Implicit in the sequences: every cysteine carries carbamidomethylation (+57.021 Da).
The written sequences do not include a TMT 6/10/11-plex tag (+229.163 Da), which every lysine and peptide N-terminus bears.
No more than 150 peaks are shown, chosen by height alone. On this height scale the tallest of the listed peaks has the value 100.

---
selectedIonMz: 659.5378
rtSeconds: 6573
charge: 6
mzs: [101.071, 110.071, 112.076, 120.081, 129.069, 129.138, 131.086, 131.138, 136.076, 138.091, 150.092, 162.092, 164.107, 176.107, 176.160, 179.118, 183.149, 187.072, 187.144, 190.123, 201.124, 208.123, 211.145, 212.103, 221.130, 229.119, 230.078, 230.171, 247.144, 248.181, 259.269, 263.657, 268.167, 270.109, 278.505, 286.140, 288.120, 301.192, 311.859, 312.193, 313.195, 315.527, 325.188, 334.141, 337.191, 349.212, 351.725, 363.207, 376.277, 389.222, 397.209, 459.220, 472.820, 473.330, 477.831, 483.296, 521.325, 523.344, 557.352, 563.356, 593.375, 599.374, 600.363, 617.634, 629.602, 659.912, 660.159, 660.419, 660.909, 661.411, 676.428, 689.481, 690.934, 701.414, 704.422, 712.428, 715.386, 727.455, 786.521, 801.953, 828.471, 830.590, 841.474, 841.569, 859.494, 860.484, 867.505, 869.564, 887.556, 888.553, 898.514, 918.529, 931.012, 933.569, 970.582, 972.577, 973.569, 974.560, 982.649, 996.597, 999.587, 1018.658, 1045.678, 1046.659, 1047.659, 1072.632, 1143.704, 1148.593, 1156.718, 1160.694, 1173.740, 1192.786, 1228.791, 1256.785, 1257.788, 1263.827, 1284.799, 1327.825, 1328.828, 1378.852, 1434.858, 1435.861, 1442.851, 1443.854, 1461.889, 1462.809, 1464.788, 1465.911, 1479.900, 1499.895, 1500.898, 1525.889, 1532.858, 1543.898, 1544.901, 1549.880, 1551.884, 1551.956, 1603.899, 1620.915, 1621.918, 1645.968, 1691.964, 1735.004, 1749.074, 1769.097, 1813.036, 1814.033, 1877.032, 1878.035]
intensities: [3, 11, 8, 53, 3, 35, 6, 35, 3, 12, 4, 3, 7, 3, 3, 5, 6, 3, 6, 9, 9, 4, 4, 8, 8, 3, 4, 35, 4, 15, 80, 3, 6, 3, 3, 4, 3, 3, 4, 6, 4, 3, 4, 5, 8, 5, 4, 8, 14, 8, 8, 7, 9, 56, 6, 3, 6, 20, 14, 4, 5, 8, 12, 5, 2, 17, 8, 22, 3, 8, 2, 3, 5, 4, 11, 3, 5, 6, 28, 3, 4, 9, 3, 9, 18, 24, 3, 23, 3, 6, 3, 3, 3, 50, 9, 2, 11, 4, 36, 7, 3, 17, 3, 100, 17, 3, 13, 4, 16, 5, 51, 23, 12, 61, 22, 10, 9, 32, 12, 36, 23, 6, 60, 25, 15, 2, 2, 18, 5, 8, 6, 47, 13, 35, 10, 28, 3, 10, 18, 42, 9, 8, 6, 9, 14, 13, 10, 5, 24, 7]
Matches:
1. KAQM(ox)LPLADTFADIGATIADNFQTNKPK 99%
PTMs: oxidation on M4
Monoisotopic mass: 3951.1951 Da
Mass error: -3.0 ppm
Cleavages seen: 18 of 27
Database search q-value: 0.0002
Peaks accounted for:
- imm. Q, 101.07
- imm. F, 120.08
- reporter, 129.14
- reporter, 131.14
- LP-CO internal, 183.15
- AD internal, 187.07
- DI-CO internal, 201.12
- LP internal, 211.15
- DI internal, 229.12
- DN internal, 230.08
- whole tag, 230.17
- ADT-H2O internal, 270.11
- DIG internal, 286.14
- ADT internal, 288.12
- FAD internal, 334.14
- y1, 376.28
- PLAD internal, 397.21
- y4^2+, 472.82
- y2, 473.33
- y5^2+, 523.34
- QTNK internal, 701.41
- b3, 786.52
- y10-H2O^2+, 801.95
- y3, 830.59
- y11^2+, 867.51
- b4-CH4SO, 869.56
- b4, 933.57
- b5-CH4SO, 982.65
- y5, 1045.68
- b6, 1143.70
- y6-NH3, 1156.72
- y6, 1173.74
- b7-CH4SO, 1192.79
- a7, 1228.79
- b7, 1256.79
- b7 iso1, 1257.79
- b8-CH4SO, 1263.83
- b8, 1327.83
- b8 iso1, 1328.83
- b9-CH4SO, 1378.85
- y8, 1434.86
- y8 iso1, 1435.86
- b9, 1442.85
- b9 iso1, 1443.85
- b10-CH4SO, 1479.90
- b10-H2O, 1525.89
- y9-NH3, 1532.86
- b10, 1543.90
- b10 iso1, 1544.90
- y9, 1549.88
- y10-NH3, 1603.90
- y10, 1620.92
- y10 iso1, 1621.92
- b13-CH4SO, 1813.04
- b13-CH4SO iso1, 1814.03
- b13, 1877.03
- b13 iso1, 1878.04

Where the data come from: The sample originates from Bacillus subtilis PY79. The sample: strain: PY79; material: mature spores; extract: high pH reversed-phase peptide fraction; fraction: 7. The proteins had been digested by trypsin. What were the spectra measured on? Orbitrap Fusion.